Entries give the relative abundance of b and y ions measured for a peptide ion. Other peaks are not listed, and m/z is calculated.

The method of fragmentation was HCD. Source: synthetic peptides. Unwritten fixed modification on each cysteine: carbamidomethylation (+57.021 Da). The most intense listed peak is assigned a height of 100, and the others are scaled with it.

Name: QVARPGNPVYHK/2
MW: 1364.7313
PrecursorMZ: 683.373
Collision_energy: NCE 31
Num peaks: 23
147.113 15 y(1)
228.134 2 b(2)
284.172 54 y(2)
362.198 5 b(7)^2
379.203 5 y(6)^2
410.725 11 b(8)^2
447.235 29 y(3)
455.272 10 b(4)
460.259 14 b(9)^2
541.791 8 b(10)^2
546.303 8 y(4)
569.809 5 y(10)^2
610.320 32 b(11)^2
643.356 11 y(5)
723.390 23 b(7)
757.399 3 y(6)
820.442 3 b(8)
911.473 9 y(8)
919.511 46 b(9)
1067.574 2 y(9)
1082.574 100 b(10)
1138.612 6 y(10)
1219.633 8 b(11)

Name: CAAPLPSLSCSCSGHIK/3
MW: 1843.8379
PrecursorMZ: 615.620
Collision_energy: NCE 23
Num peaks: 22
147.113 6 y(1)
232.075 30 b(2)
260.197 2 y(2)
303.112 55 b(3)
394.690 1 y(7)^2
474.705 1 y(8)^2
513.249 9 b(5)
518.221 6 y(9)^2
541.309 3 y(5)
574.763 2 y(10)^2
666.805 46 y(12)^2
697.334 4 b(7)
701.340 4 y(6)
723.347 7 y(13)^2
771.874 100 y(14)^2
788.372 7 y(7)
807.392 59 y(15)^2
842.911 4 y(16)^2
849.873 1 b(16)^2
948.403 7 y(8)
1035.435 10 y(9)
1332.604 3 y(12)

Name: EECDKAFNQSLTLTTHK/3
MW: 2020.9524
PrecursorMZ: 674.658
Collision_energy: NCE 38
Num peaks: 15
147.113 28 y(1)
259.092 17 b(2)
284.172 100 y(2)
385.219 52 y(3)
407.245 7 y(7)^2
419.123 3 b(3)
486.267 60 y(4)
497.700 3 b(8)^2
599.351 42 y(5)
662.245 4 b(5)
700.399 80 y(6)
733.282 15 b(6)
813.483 29 y(7)
880.351 7 b(7)
900.515 26 y(8)

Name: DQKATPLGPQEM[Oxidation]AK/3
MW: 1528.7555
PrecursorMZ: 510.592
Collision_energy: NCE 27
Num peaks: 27
147.113 3 y(1)
218.150 2 y(2)
244.093 7 b(2)
272.640 2 b(5)^2
311.647 1 y(5)^2
321.166 29 b(6)^2
360.173 100 y(6)^2
365.185 5 y(3)
372.188 1 b(3)
377.708 6 b(7)^2
388.684 47 y(7)^2
406.219 7 b(8)^2
443.225 3 b(4)
445.226 1 y(8)^2
493.752 18 y(9)^2
494.228 15 y(4)
544.273 32 b(5)
544.276 32 y(10)^2
622.286 19 y(5)
641.325 6 b(6)
643.842 8 y(12)^2
719.339 47 y(6)
754.409 15 b(7)
776.361 73 y(7)
811.431 16 b(8)
889.445 7 y(8)
986.498 2 y(9)

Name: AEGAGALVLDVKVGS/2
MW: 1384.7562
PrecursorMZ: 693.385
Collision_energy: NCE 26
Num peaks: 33
106.050 2 y(1)
163.071 7 y(2)
201.087 35 b(2)
258.108 46 b(3)
262.140 15 y(3)
329.146 33 b(4)
386.167 17 b(5)
390.235 61 y(4)
457.204 45 b(6)
465.287 1 y(9)^2
489.303 37 y(5)
529.316 1 y(11)^2
562.819 5 b(12)^2
564.835 2 y(12)^2
570.288 57 b(7)
593.346 14 y(13)^2
604.330 57 y(6)
612.353 17 b(13)^2
640.864 8 b(14)^2
657.867 4 y(14)^2
669.357 43 b(8)
717.414 100 y(7)
782.441 13 b(9)
816.483 78 y(8)
897.468 10 b(10)
929.567 51 y(9)
996.536 12 b(11)
1000.604 12 y(10)
1057.625 35 y(11)
1124.631 5 b(12)
1128.662 4 y(12)
1185.684 15 y(13)
1223.699 3 b(13)

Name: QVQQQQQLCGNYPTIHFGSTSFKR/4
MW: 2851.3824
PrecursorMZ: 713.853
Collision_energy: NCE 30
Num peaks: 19
175.119 65 y(1)
228.134 19 b(2)
356.186 25 y(9)^3
356.193 25 b(3)
484.251 25 b(4)
533.775 35 y(9)^2
571.290 16 y(15)^3
590.317 9 y(10)^2
612.310 39 b(5)
689.367 100 y(12)^2
740.369 16 b(6)
770.899 16 y(13)^2
782.416 46 y(7)
856.431 45 y(15)^2
929.484 45 y(8)
936.446 42 y(16)^2
1066.543 41 y(9)
1280.675 12 y(11)
1377.727 30 y(12)

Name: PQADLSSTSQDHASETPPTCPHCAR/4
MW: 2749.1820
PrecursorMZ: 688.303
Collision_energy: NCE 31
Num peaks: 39
175.119 8 y(1)
226.119 63 b(2)
246.156 5 y(2)
272.126 10 y(4)^2
297.156 17 b(3)
320.653 25 y(5)^2
400.668 8 y(6)^2
406.187 12 y(3)
412.183 22 b(4)
499.718 10 y(8)^2
525.267 7 b(5)
543.246 9 y(4)
548.245 100 y(9)^2
579.247 3 y(15)^3
598.769 8 y(10)^2
612.299 6 b(6)
634.281 7 b(12)^2
640.298 75 y(5)
669.800 5 b(13)^2
706.806 7 y(12)^2
713.637 6 y(19)^3
742.648 8 y(20)^3
777.837 9 b(15)^2
780.343 6 y(21)^3
800.329 20 y(6)
810.854 12 y(14)^2
818.685 5 y(22)^3
828.361 27 b(16)^2
842.364 12 y(23)^3
901.377 14 y(7)
975.913 4 y(17)^2
975.937 4 b(19)^2
998.430 29 y(8)
1026.437 6 y(18)^2
1069.953 8 y(19)^2
1095.482 19 y(9)
1113.469 18 y(20)^2
1130.496 6 b(11)
1412.604 4 y(12)

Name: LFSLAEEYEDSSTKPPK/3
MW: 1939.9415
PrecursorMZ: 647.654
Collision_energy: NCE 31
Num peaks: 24
147.113 19 y(1)
171.113 8 y(3)^2
244.166 16 y(2)
261.160 41 b(2)
341.218 81 y(3)
348.192 18 b(3)
372.716 3 y(7)^2
430.230 4 y(8)^2
469.313 4 y(4)
576.283 10 y(10)^2
640.804 10 y(11)^2
657.393 7 y(6)
705.325 20 y(12)^2
740.844 56 y(13)^2
744.425 14 y(7)
797.386 23 y(14)^2
840.902 100 y(15)^2
859.452 19 y(8)
914.436 29 y(16)^2
988.495 17 y(9)
1151.558 21 y(10)
1280.600 14 y(11)
1409.643 7 y(12)
1480.680 6 y(13)

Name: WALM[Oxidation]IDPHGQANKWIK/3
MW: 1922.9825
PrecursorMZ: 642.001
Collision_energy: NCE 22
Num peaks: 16
147.113 1 y(1)
258.124 11 b(2)
371.208 3 b(3)
490.737 1 b(8)^2
518.243 3 b(4)
519.247 1 b(9)^2
589.825 100 y(10)^2
631.327 3 b(5)
647.339 4 y(11)^2
703.881 6 y(12)^2
746.354 35 b(6)
777.398 12 y(13)^2
833.940 28 y(14)^2
869.459 10 y(15)^2
889.446 2 b(15)^2
944.531 1 y(8)

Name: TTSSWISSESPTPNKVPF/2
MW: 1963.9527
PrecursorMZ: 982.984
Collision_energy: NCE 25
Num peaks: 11
263.139 100 y(2)
362.207 2 y(3)
563.246 3 b(5)
676.330 3 b(6)
838.420 3 y(15)^2
851.918 17 b(16)^2
986.531 2 y(9)
1066.469 2 b(10)
1264.569 3 b(12)
1289.637 6 y(12)
1702.828 21 b(16)

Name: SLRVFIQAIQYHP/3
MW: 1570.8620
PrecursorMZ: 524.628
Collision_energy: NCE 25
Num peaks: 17
201.123 19 b(2)
253.130 22 y(2)
302.184 18 b(5)^2
329.171 9 y(5)^2
357.224 8 b(3)
358.726 13 b(6)^2
416.193 30 y(3)
422.756 29 b(7)^2
458.274 34 b(8)^2
544.251 46 y(4)
603.361 100 b(5)
657.336 63 y(5)
716.445 90 b(6)
728.373 95 y(6)
844.504 28 b(7)
856.431 19 y(7)
915.541 43 b(8)

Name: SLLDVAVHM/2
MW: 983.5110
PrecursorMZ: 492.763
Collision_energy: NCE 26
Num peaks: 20
150.058 1 y(1)
201.123 91 b(2)
229.115 7 y(4)^2
278.649 1 y(5)^2
287.117 35 y(2)
314.207 13 b(3)
386.186 9 y(3)
392.705 20 y(7)^2
418.237 1 b(8)^2
429.234 9 b(4)
449.247 3 y(8)^2
457.223 22 y(4)
528.303 3 b(5)
556.291 27 y(5)
599.340 1 b(6)
671.318 64 y(6)
698.408 1 b(7)
784.402 100 y(7)
835.467 1 b(8)
897.486 1 y(8)

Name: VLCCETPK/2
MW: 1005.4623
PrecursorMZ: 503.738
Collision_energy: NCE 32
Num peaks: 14
147.113 5 y(1)
213.160 19 b(2)
244.166 23 y(2)
317.647 1 y(5)^2
345.213 11 y(3)
373.190 3 b(3)
397.662 17 y(6)^2
454.204 10 y(7)^2
474.256 5 y(4)
533.221 1 b(4)
634.286 26 y(5)
763.311 1 b(6)
794.317 100 y(6)
907.401 25 y(7)

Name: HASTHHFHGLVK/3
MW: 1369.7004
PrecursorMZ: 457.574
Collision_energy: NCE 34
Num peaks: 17
147.113 60 y(1)
209.103 62 b(2)
246.181 28 y(2)
336.154 20 b(6)^2
397.183 13 b(4)
416.287 21 y(4)
419.240 33 y(7)^2
478.218 18 b(8)^2
506.728 100 b(9)^2
534.242 41 b(5)
553.346 25 y(5)
563.271 38 b(10)^2
617.328 20 y(11)^2
671.301 14 b(6)
700.414 32 y(6)
818.369 21 b(7)
837.473 11 y(7)